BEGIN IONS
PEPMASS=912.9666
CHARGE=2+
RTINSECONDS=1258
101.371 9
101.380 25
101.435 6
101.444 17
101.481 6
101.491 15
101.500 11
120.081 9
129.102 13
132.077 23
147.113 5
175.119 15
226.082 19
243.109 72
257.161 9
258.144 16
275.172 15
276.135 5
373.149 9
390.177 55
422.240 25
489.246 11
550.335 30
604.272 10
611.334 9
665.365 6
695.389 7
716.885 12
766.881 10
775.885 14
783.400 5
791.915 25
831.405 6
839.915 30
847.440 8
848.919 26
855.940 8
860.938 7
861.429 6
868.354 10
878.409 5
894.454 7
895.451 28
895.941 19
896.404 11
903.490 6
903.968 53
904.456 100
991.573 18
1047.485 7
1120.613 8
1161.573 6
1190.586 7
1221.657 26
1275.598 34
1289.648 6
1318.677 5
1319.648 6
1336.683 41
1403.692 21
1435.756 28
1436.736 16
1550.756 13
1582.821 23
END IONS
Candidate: NQFVDTEGRIDKFQK
Est. probability: 99%
Formula: C80H125N23O26 | Theoretical neutral mass: 1823.9166 Da | Precursor error: +1.1 ppm | Matched intensity: 72% | Cleavages seen: 13 of 14 | Species: Akkermansia muciniphila | Measured neutral mass: 1823.919 Da
Peak assignments: 120.081 F immonium, 129.102 y1-H2O, 147.113 y1, 226.082 b2-NH3, 243.109 b2, 257.161 y2-H2O, 258.144 y2-NH3, 275.172 y2, 276.135 QF internal, 373.149 b3-NH3, 390.177 b3, 422.240 y3, 489.246 b4, 550.335 y4, 604.272 b5, 611.334 y10++, 665.365 y5, 766.881 b13-H2O++, 775.885 b13++, 783.400 y13-NH3++, 791.915 y13++, 831.405 b14-NH3++, 839.915 b14++, 855.940 y14++, 903.968 prec-H2O++, 904.456 prec-NH3++, 991.573 y8, 1047.485 b9, 1120.613 y9, 1221.657 y10, 1275.598 b11, 1318.677 y11-H2O, 1319.648 y11-NH3, 1336.683 y11, 1403.692 b12, 1435.756 y12, 1550.756 b13, 1582.821 y13

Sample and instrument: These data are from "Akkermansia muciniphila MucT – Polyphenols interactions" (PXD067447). The sample was obtained from Akkermansia muciniphila ATCC BAA-835. Conditions of this sample: strain: MucT (ATCC BAA-835); material: cells; medium: basal medium; treatment: vehicle control; time: 21 h. The proteins were cleaved with trypsin. Instrument: Orbitrap Exploris 480; fragmentation: HCD.